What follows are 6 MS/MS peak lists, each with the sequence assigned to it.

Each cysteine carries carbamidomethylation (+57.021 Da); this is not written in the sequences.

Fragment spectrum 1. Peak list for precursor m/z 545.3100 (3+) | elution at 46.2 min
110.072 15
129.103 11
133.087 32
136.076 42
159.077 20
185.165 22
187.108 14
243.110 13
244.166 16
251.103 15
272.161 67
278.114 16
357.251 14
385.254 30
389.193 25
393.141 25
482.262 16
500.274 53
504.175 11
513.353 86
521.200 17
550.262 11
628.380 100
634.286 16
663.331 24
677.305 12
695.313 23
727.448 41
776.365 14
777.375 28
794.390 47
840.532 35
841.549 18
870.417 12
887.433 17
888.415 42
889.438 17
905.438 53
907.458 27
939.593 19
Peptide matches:
1. GGTDNHLVLVDLRPK (90%)
Identified fragments:
110.072 15 immonium H
129.103 11 y1-H2O
133.087 32 unassigned
136.076 42 unassigned
159.077 20 GT internal
185.165 22 unassigned
187.108 14 unassigned
243.110 13 unassigned
244.166 16 y2
251.103 15 unassigned
272.161 67 unassigned
278.114 16 unassigned
357.251 14 unassigned
385.254 30 unassigned
389.193 25 unassigned
393.141 25 unassigned
482.262 16 unassigned
500.274 53 unassigned
504.175 11 unassigned
513.353 86 y4
521.200 17 unassigned
550.262 11 unassigned
628.380 100 y5
634.286 16 unassigned
663.331 24 unassigned
677.305 12 b7-H2O
695.313 23 b7
727.448 41 y6
776.365 14 b8-H2O
777.375 28 unassigned
794.390 47 unassigned
840.532 35 y7
841.549 18 unassigned
870.417 12 unassigned
887.433 17 unassigned
888.415 42 unassigned
889.438 17 unassigned
905.438 53 unassigned
907.458 27 b9
939.593 19 y8

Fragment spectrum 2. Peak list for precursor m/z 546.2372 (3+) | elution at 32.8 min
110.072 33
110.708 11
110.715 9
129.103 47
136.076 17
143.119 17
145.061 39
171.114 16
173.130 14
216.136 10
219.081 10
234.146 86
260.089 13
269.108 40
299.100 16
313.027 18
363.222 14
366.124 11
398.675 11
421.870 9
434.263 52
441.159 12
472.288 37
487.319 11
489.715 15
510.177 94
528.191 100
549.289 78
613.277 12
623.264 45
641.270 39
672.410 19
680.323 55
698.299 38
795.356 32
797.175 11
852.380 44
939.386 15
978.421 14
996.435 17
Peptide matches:
1. HMN[+0.9840]GSLGSGDMDSISK (99%)
Identified fragments:
110.072 33 immonium H
110.708 11 unassigned
110.715 9 unassigned
129.103 47 y1-H2O
136.076 17 unassigned
143.119 17 LG-CO internal
145.061 39 GS internal
171.114 16 LG internal
173.130 14 unassigned
216.136 10 y2-H2O
219.081 10 unassigned
234.146 86 y2
260.089 13 N[+0.9840]GS internal
269.108 40 b2
299.100 16 unassigned
313.027 18 unassigned
363.222 14 unassigned
366.124 11 b3-H2O
398.675 11 unassigned
421.870 9 unassigned
434.263 52 y4
441.159 12 b4
472.288 37 unassigned
487.319 11 unassigned
489.715 15 y10-H2O 2+
510.177 94 b5-H2O
528.191 100 b5
549.289 78 y5
613.277 12 a6
623.264 45 b6-H2O
641.270 39 b6
672.410 19 unassigned
680.323 55 y6
698.299 38 b7
795.356 32 y7
797.175 11 unassigned
852.380 44 y8
939.386 15 unassigned
978.421 14 y10-H2O
996.435 17 y10

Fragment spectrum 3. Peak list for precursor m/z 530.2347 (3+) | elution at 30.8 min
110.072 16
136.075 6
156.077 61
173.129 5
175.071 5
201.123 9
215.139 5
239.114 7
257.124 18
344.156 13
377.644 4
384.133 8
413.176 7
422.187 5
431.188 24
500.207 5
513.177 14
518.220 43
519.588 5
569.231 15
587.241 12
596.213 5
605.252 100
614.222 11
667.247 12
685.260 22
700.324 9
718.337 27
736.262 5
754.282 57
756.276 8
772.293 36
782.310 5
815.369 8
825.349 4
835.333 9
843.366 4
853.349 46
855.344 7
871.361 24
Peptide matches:
1. MDHETASVLSSSSTH (99%)
Identified fragments:
110.072 16 immonium H
136.075 6 unassigned
156.077 61 y1
173.129 5 LS-CO internal
175.071 5 SS internal
201.123 9 LS internal
215.139 5 unassigned
239.114 7 y2-H2O
257.124 18 y2
344.156 13 y3
377.644 4 b7-H2O 2+
384.133 8 b3
413.176 7 y4-H2O
422.187 5 unassigned
431.188 24 y4
500.207 5 y5-H2O
513.177 14 b4
518.220 43 y5
519.588 5 unassigned
569.231 15 unassigned
587.241 12 y6-H2O
596.213 5 b5-H2O
605.252 100 y6
614.222 11 b5
667.247 12 b6-H2O
685.260 22 b6
700.324 9 y7-H2O
718.337 27 y7
736.262 5 unassigned
754.282 57 b7-H2O
756.276 8 unassigned
772.293 36 b7
782.310 5 unassigned
815.369 8 unassigned
825.349 4 unassigned
835.333 9 unassigned
843.366 4 a8
853.349 46 b8-H2O
855.344 7 unassigned
871.361 24 b8

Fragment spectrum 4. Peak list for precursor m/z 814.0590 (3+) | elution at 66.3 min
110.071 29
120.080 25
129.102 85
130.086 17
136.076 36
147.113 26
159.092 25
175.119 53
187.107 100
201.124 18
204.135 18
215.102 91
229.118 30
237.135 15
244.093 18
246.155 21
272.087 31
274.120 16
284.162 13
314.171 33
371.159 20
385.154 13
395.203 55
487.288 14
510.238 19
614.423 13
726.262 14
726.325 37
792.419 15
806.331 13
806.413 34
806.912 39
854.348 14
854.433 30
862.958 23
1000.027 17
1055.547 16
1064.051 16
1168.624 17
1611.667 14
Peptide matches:
1. DVVESWIGEKENSLKTDDYGR (90%)
Identified fragments:
110.071 29 unassigned
120.080 25 unassigned
129.102 85 unassigned
130.086 17 unassigned
136.076 36 immonium Y
147.113 26 unassigned
159.092 25 immonium W
175.119 53 y1
187.107 100 a2
201.124 18 unassigned
204.135 18 unassigned
215.102 91 b2
229.118 30 unassigned
237.135 15 unassigned
244.093 18 unassigned
246.155 21 unassigned
272.087 31 unassigned
274.120 16 unassigned
284.162 13 unassigned
314.171 33 b3
371.159 20 unassigned
385.154 13 unassigned
395.203 55 y3
487.288 14 unassigned
510.238 19 unassigned
614.423 13 unassigned
726.262 14 unassigned
726.325 37 unassigned
792.419 15 unassigned
806.331 13 unassigned
806.413 34 unassigned
806.912 39 unassigned
854.348 14 unassigned
854.433 30 unassigned
862.958 23 unassigned
1000.027 17 unassigned
1055.547 16 unassigned
1064.051 16 unassigned
1168.624 17 unassigned
1611.667 14 unassigned

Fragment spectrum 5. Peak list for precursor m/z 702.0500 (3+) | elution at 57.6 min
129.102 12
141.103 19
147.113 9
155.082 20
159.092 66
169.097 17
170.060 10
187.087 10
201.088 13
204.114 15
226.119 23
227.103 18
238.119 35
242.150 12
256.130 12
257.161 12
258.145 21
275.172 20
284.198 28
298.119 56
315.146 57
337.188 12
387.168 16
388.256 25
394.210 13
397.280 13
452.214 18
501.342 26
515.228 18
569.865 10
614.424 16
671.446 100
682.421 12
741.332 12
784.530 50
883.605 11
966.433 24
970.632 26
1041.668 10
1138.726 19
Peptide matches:
1. AEWQPEPGAPASVLGLLLQK (90%)
Identified fragments:
129.102 12 y1-H2O
141.103 19 AP-CO internal
147.113 9 y1
155.082 20 PG internal
159.092 66 immonium W
169.097 17 AP internal
170.060 10 unassigned
187.087 10 unassigned
201.088 13 b2
204.114 15 unassigned
226.119 23 QP internal
227.103 18 PE internal
238.119 35 PAS-H2O internal
242.150 12 LQ internal
256.130 12 PAS internal
257.161 12 y2-H2O
258.145 21 y2-NH3
275.172 20 y2
284.198 28 LGL internal
298.119 56 unassigned
315.146 57 WQ internal
337.188 12 unassigned
387.168 16 b3
388.256 25 y3
394.210 13 PGAPA internal
397.280 13 LGLL internal
452.214 18 QPEP internal
501.342 26 y4
515.228 18 b4
569.865 10 y11 2+
614.424 16 y5
671.446 100 y6
682.421 12 y14 2+
741.332 12 unassigned
784.530 50 y7
883.605 11 y8
966.433 24 b9
970.632 26 y9
1041.668 10 y10
1138.726 19 y11

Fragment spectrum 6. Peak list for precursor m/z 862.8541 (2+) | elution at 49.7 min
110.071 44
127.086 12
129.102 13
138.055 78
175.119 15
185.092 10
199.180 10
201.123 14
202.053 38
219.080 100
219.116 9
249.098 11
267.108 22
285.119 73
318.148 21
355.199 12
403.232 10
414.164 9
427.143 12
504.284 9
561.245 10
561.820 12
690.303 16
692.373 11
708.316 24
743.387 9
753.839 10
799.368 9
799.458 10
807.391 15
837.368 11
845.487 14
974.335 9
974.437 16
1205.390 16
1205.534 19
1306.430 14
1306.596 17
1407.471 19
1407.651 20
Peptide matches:
1. AM[+15.9949]VTTACHEFFEHE (90%)
Identified fragments:
110.071 44 immonium H
127.086 12 unassigned
129.102 13 unassigned
138.055 78 unassigned
175.119 15 unassigned
185.092 10 unassigned
199.180 10 unassigned
201.123 14 unassigned
202.053 38 unassigned
219.080 100 b2
219.116 9 unassigned
249.098 11 unassigned
267.108 22 y2-H2O
285.119 73 y2
318.148 21 b3
355.199 12 b4-CH4SO
403.232 10 unassigned
414.164 9 y3
427.143 12 unassigned
504.284 9 unassigned
561.245 10 HEFF internal
561.820 12 unassigned
690.303 16 unassigned
692.373 11 unassigned
708.316 24 unassigned
743.387 9 unassigned
753.839 10 unassigned
799.368 9 unassigned
799.458 10 unassigned
807.391 15 unassigned
837.368 11 unassigned
845.487 14 unassigned
974.335 9 unassigned
974.437 16 unassigned
1205.390 16 unassigned
1205.534 19 unassigned
1306.430 14 unassigned
1306.596 17 unassigned
1407.471 19 unassigned
1407.651 20 unassigned

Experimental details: The sample was sourced from Homo sapiens. The data were collected using HCD fragmentation.